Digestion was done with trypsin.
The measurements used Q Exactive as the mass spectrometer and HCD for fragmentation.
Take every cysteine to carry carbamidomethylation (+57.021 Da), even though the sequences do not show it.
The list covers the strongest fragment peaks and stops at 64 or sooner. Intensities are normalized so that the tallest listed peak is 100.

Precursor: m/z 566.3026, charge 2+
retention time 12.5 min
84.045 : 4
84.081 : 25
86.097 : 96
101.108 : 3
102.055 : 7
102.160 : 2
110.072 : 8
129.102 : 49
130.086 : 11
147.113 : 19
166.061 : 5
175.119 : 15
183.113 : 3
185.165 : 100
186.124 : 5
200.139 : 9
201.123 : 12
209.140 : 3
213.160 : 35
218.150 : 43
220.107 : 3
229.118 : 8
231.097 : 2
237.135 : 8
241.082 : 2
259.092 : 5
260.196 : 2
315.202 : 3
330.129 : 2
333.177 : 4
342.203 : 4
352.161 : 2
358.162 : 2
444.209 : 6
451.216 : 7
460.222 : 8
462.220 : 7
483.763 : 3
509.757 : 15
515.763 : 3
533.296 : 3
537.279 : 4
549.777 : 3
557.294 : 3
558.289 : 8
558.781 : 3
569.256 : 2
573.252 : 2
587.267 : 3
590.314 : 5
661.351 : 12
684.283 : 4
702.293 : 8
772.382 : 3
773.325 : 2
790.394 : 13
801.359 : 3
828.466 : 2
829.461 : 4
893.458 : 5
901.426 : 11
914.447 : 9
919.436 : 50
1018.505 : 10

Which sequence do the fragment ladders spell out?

The 2+ precursor ion, m/z 566.3026, has neutral mass 1130.591 Da.

y ladder as read from the C-terminus, with water plus a proton (19.018) as the base:
y1 147.113: +128.095 = K
y2 218.150: +71.037 = A
y3 333.177: +115.027 = D
y4 462.220: +129.043 = E
y5 590.314: +128.094 = K
y6 661.351: +71.037 = A
y7 790.394: +129.043 = E
y8 919.436: +129.042 = E
y9 1018.505: +99.069 = V
Step from the last y ion to MH+: 113.09 = L/I

From a start of one proton (1.007), the b ions read from the N-terminal end:
b2 213.160: +212.153 = a gap consistent with L/I + V
b3 342.203: +129.043 = E
b? 914.447: +572.244 = a stretch of undetermined residues
Last b ion to MH+ minus water: 199.14 = a gap consistent with A + K

For the matched peptide, IVEEAKEDAK, the calculated mass is 1130.582 Da. The steps do not tell L from I, so the letters chosen there are not shown by the ladders.

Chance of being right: 99%
Labelled peaks: {"E-H2O immonium": 84.05, "K-NH3 immonium": 84.08, "L/I immonium": 86.10, "K immonium": 101.11, "E immonium": 102.06, "y1-H2O": 129.10, "y1-NH3": 130.09, "y1": 147.11, "a2": 185.17, "y2-H2O": 200.14, "y2-NH3": 201.12, "b2": 213.16, "y2": 218.15, "internal VE": 229.12, "internal EE-CO": 231.10, "internal EE-H2O": 241.08, "internal EE": 259.09, "internal EEA": 330.13, "y3": 333.18, "b3": 342.20, "internal VEE": 358.16, "y4-H2O": 444.21, "y8-H2O++": 451.22, "y8++": 460.22, "y4": 462.22, "y9++": 509.76, "p-H2O++": 557.29, "y5": 590.31, "y6": 661.35, "y7-H2O": 772.38, "y7": 790.39, "y8-H2O": 901.43, "b8": 914.45, "y8": 919.44, "y9": 1018.51}